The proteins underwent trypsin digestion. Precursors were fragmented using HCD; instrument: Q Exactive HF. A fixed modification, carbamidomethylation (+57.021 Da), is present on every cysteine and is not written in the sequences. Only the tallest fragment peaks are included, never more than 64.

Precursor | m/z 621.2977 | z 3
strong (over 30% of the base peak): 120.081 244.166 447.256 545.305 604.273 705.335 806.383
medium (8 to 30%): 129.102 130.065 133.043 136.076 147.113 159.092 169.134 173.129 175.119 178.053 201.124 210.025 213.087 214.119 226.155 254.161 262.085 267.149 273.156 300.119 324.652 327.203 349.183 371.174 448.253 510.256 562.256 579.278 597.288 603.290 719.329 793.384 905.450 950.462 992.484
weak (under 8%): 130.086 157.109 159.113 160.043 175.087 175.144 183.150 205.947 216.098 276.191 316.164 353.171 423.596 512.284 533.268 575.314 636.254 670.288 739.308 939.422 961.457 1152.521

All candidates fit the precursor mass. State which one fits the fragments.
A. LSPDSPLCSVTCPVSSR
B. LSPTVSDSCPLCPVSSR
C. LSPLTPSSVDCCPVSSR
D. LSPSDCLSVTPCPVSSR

A

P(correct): 99%
Peak identities: y1 +R at 175.119, y3 +SS at 349.183, y4 +V at 448.253, y5 +P at 545.305, y5 2+ at 273.156, y6 +C at 705.335, y6 2+ at 353.171, y7 +T at 806.383, y8 +V at 905.450, y9 +S at 992.484, y10 +C at 1152.521, b2 +LS at 201.124, b6 at 597.288, y1-H2O at 157.109, b6-H2O at 579.278, b9-H2O at 939.422, a2 at 173.129, int SPD at 300.119, int PLC at 371.174, int PDSPL at 510.256, int PDSPLC at 670.288, imm C(cam) at 133.043